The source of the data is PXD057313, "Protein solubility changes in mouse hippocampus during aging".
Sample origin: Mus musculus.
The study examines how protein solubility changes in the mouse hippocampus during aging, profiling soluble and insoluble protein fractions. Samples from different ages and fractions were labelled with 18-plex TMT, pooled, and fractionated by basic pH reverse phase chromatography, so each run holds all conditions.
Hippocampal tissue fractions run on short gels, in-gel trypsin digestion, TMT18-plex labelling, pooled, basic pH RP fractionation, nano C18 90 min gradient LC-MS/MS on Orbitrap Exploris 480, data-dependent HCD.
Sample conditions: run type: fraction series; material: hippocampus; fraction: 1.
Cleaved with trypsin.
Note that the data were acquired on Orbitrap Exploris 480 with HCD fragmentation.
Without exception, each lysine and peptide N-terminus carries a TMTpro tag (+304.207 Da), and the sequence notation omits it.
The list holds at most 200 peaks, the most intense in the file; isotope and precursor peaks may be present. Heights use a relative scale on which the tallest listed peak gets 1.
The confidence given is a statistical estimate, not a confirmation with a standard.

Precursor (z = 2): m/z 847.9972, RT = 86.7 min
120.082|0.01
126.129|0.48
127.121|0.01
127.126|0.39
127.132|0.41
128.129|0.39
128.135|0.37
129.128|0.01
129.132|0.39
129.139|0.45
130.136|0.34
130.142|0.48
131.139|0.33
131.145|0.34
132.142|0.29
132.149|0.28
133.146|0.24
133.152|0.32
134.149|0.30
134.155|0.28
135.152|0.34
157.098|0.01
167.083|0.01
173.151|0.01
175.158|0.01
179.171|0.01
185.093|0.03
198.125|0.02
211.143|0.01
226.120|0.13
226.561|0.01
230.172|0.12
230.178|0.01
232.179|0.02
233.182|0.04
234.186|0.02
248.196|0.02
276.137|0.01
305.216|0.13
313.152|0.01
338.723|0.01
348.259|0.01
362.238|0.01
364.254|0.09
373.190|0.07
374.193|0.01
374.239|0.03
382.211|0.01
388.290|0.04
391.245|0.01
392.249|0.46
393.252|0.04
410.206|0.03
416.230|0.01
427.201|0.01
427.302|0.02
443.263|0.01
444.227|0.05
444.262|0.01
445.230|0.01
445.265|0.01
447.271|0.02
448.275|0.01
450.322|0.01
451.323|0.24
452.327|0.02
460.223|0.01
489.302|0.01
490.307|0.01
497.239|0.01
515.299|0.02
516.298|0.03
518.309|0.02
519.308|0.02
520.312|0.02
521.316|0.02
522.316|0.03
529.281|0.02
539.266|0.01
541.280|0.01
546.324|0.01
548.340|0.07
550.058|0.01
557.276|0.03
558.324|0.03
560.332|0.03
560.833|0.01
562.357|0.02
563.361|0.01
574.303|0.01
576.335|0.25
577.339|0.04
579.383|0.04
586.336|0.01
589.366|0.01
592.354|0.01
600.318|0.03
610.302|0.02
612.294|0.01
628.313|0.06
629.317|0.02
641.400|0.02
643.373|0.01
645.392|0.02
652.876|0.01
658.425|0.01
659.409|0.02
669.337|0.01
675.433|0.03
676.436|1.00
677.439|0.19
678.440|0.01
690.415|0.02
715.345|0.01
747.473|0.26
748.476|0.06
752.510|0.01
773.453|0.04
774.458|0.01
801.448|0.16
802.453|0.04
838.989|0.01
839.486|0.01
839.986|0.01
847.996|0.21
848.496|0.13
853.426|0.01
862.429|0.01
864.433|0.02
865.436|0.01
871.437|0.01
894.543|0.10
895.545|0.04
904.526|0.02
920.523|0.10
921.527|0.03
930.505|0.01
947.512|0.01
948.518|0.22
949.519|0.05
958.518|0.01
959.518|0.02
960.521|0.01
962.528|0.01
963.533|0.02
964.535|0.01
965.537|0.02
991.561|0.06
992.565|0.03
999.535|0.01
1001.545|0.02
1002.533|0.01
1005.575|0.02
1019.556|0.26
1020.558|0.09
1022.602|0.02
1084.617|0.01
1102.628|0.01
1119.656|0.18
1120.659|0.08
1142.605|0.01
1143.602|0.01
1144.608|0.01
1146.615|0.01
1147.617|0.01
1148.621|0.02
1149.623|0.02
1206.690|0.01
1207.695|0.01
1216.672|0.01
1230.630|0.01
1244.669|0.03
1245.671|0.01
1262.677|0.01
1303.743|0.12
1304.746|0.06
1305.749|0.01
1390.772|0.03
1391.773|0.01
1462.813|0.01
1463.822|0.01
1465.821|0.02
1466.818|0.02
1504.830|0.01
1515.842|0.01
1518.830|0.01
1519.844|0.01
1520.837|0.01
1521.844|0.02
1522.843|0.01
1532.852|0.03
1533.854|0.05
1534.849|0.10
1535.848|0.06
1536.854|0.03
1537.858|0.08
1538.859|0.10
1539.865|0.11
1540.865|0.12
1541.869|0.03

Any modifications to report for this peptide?
None to report.

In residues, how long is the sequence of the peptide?
10 amino acid residues.

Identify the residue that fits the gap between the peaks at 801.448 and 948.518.
The interval measures 147.070 and matches phenylalanine (F), residue mass 147.068.

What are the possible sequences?
SPSPQFAPQK
Probability correct: 0.99

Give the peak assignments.
451.323 → y1
579.383 → y2
676.436 → y3
747.473 → y4
894.543 → y5
1022.602 → y6
1119.656 → y7
560.332 → y7++
1206.690 → y8
1303.743 → y9
392.249 → b1
489.302 → b2
576.335 → b3
801.448 → b5
948.518 → b6
1019.556 → b7
1244.669 → b9
562.357 → y2-NH3
658.425 → y3-H2O
659.409 → y3-NH3
1005.575 → y6-NH3
1102.628 → y7-NH3
643.373 → y9-H2O++
558.324 → b3-H2O
930.505 → b6-H2O
1001.545 → b7-H2O
1002.533 → b7-NH3
364.254 → a1
548.340 → a3
773.453 → a5
920.523 → a6
991.561 → a7
1216.672 → a9
838.989 → prec-H2O++
839.486 → prec-NH3++
847.996 → prec++
157.098 → int PS-CO
167.083 → int PS-H2O
185.093 → int PS
198.125 → int PQ-CO
226.120 → int PQ
276.137 → int QF
313.152 → int SPQ
373.190 → int PQF
410.206 → int PSPQ
444.227 → int PQFA
460.223 → int SPQF
541.280 → int PQFAP
557.276 → int PSPQF
628.313 → int PSPQFA
669.337 → int PQFAPQ
120.082 → imm. F
305.216 → cleaved tag
126.129 → reporter
127.121 → reporter
127.126 → reporter
127.132 → reporter
128.129 → reporter
128.135 → reporter
129.128 → reporter
129.132 → reporter
129.139 → reporter
130.136 → reporter
130.142 → reporter
131.139 → reporter
131.145 → reporter
132.142 → reporter
132.149 → reporter
133.146 → reporter
133.152 → reporter
134.149 → reporter
134.155 → reporter
135.152 → reporter
374.193 → int PQF iso1
393.252 → b1 iso1
445.230 → int PQFA iso1
452.327 → y1 iso1
560.833 → y7++ iso1
563.361 → y2-NH3 iso1
577.339 → b3 iso1
629.317 → int PSPQFA iso1
677.439 → y3 iso1
678.440 → y3 iso2
748.476 → y4 iso1
774.458 → a5 iso1
802.453 → b5 iso1
839.986 → prec-NH3++ iso1
848.496 → prec++ iso1
895.545 → y5 iso1
921.527 → a6 iso1
949.519 → b6 iso1
992.565 → a7 iso1
1020.558 → b7 iso1
1120.659 → y7 iso1
1207.695 → y8 iso1
1245.671 → b9 iso1
1304.746 → y9 iso1
1305.749 → y9 iso2

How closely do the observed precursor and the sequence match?
Calculation gives m/z 847.9897, hence an error of +8.8 ppm.